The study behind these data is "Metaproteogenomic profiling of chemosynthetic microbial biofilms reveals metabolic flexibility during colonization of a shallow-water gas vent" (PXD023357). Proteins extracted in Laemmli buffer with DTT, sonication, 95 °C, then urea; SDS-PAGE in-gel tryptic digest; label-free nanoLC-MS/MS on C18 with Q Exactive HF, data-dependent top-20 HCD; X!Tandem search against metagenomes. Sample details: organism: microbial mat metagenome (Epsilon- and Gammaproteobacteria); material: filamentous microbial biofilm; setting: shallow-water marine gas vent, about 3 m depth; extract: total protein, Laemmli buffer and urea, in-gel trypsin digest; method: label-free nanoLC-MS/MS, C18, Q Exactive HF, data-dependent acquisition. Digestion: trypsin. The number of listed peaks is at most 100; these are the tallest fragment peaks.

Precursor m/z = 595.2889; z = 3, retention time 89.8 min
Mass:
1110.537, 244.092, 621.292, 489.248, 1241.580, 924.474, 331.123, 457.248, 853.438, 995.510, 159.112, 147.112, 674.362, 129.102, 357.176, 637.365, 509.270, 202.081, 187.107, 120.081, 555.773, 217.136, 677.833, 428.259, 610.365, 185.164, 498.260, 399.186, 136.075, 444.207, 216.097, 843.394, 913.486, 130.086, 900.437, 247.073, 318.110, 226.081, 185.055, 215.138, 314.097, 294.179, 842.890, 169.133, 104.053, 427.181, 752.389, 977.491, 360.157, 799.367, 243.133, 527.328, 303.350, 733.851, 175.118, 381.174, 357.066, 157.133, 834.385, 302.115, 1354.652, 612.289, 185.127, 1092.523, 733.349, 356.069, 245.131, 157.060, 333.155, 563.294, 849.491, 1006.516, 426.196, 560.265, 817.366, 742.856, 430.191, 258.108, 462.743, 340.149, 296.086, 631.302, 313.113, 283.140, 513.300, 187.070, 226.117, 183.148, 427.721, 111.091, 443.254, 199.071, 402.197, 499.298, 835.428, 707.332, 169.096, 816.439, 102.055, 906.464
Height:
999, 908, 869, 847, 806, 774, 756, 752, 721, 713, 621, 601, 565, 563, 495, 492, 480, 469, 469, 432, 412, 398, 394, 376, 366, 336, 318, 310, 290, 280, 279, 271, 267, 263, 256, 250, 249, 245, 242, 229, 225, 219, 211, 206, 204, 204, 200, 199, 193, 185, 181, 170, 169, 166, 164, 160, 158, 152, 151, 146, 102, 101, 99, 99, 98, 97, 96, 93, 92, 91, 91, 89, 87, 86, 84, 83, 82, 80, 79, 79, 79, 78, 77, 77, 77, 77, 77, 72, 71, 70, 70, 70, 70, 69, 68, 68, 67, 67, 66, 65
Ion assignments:
y1 +K: 147.112
y2 +F: 294.179
y5 +GSA: 509.270
y6 +K: 637.365
y7 +D: 752.389
y8 +T: 853.438
y9 +A: 924.474
y9++: 462.743
y10 +A: 995.510
y10++: 498.260
y11 +D: 1110.537
y11++: 555.773
y12 +M: 1241.580
y12++: 621.292
y13 +L: 1354.652
y13++: 677.833
y16++ +SNE: 842.890
b2 +VS: 187.107
b4 +NE: 430.191
y1-H2O: 129.102
y1-NH3: 130.086
y8-H2O: 835.428
y9-H2O: 906.464
y11-H2O: 1092.523
y12-H2O++: 612.289
y14-H2O++: 733.349
y16-NH3++: 834.385
b2-H2O: 169.096
b3-H2O: 283.140
a2: 159.112
a4: 402.197
int. DA: 187.070
int. SN: 202.081
int. EL-CO: 215.138
int. GSA: 216.097
int. LM-CO: 217.136
int. NE-H2O: 226.081
int. EL: 243.133
int. NE: 244.092
int. LM: 245.131
int. MD: 247.073
int. DAA: 258.108
int. SNE-H2O: 313.113
int. MDA: 318.110
int. SNE: 331.123
int. NEL: 357.176
int. LMD: 360.157
int. SNEL: 444.207
immonium E: 102.055
immonium M: 104.053
immonium F: 120.081
y14-H2O++ iso1: 733.851
y16++ iso1: 843.394
Likeliest peptide: VSNELMDAATDKGSAFK
Conf.: 99%
Modified residues: none; Precursor error: -0.5 ppm; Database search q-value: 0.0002; Neutral mass: 1782.845 Da; Order taken from the database: N3-E4, G13-A15